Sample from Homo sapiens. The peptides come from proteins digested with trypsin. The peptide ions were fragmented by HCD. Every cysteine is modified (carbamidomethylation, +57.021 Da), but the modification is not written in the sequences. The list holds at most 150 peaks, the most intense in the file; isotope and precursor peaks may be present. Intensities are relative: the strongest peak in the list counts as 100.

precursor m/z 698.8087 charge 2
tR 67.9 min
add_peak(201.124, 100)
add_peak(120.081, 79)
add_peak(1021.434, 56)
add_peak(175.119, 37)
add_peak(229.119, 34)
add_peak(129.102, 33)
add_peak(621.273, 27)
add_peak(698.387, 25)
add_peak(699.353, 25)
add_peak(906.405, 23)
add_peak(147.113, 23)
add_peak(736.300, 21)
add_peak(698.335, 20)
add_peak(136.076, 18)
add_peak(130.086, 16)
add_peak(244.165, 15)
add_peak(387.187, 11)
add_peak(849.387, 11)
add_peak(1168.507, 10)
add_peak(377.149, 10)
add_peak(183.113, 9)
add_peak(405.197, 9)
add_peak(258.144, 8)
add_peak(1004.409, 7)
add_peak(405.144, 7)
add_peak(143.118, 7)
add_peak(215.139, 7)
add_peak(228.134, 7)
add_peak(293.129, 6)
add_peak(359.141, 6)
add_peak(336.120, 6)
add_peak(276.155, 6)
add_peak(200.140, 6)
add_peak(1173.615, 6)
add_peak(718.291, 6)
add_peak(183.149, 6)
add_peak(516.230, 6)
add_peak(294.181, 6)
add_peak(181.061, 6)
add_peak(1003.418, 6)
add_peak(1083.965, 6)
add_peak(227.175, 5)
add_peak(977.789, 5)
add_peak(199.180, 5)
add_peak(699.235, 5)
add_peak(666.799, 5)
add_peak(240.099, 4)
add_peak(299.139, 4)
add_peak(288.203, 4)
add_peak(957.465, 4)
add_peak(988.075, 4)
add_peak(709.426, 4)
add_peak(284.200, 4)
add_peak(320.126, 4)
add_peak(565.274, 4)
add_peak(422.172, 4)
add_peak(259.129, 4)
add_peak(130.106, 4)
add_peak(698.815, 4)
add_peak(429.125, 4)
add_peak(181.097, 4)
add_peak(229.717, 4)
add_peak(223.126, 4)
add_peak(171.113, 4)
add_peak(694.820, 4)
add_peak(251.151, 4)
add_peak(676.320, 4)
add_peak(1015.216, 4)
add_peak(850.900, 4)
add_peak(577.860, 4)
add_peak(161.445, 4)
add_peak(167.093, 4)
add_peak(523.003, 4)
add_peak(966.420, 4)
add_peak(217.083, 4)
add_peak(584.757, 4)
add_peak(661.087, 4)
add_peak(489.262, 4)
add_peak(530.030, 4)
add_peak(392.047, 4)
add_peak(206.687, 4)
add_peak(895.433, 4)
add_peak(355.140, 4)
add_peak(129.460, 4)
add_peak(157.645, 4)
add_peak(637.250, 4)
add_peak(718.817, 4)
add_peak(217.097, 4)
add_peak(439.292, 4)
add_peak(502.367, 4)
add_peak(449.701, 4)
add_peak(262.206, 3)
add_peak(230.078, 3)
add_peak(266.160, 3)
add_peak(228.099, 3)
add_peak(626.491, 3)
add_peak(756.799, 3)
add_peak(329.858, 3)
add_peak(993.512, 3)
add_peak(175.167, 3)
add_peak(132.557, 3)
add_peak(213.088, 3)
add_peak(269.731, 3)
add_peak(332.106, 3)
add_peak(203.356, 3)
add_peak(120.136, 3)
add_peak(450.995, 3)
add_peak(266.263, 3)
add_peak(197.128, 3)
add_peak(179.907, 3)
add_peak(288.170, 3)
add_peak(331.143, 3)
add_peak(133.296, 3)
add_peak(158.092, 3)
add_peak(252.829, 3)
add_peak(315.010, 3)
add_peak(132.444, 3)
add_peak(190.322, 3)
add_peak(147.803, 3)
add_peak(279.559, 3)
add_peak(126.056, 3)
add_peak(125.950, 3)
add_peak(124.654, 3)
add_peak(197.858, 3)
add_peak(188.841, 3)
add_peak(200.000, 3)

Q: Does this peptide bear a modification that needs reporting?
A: Yes, it has deamidation on N4.

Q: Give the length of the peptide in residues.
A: It contains 12 residues.

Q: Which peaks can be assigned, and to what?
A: 120.08 Imm-F; 129.10 y1-H2O; 130.09 y1-NH3; 130.11 y1-H2O 13C; 143.12 internal GL-CO; 147.11 y1; 171.11 internal GL; 201.12 a2; 217.08 internal SE; 229.12 b2; 258.14 y2-H2O; 259.13 y2-NH3; 276.16 y2; 320.13 internal FN[Deamidated]G; 387.19 y3-H2O; 405.20 y3; 516.23 y4-H2O; 584.76 y10^2+; 621.27 y5; 698.82 p^2+; 718.29 y6-H2O; 736.30 y6; 849.39 y7; 906.41 y8; 1003.42 y9-H2O; 1004.41 y9-NH3; 1021.43 y9; 1168.51 y10

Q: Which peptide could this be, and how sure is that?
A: DLFN[Deamidated]GLDSEEEK
Confidence: 0.99

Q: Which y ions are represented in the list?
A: y1, y2, y3, y5, y6, y7, y8, y9 and y10.

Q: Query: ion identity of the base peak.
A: Ion a2 is the peak at m/z 201.124: the first 2 residues (DL), charge 1+, minus CO.